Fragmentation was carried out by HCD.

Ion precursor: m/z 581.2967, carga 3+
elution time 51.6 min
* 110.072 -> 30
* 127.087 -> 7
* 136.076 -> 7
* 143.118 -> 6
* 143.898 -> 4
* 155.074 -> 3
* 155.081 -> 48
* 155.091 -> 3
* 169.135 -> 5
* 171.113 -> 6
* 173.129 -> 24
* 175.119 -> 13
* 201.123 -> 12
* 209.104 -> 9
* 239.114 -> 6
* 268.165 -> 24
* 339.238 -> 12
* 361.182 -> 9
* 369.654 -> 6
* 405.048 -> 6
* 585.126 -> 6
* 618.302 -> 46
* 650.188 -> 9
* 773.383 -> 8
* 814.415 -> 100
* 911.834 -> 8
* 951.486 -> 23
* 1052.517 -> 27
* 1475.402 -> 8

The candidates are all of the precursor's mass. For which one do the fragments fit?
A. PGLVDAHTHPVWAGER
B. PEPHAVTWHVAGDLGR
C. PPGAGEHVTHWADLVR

A, namely PGLVDAHTHPVWAGER. Matches among the b and y ions: 8 for A, 1 for B and 1 for C.

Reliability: very strong, 99%
Assignments:
y1	175.119
y3	361.182
y5	618.302
y7	814.415
y8	951.486
y9	1052.517
b2	155.081
b3	268.165
b8-H2O	773.383
a2	127.087
int GL-CO	143.118
int GL	171.113
int AH	209.104
int HT	239.114
imm H	110.072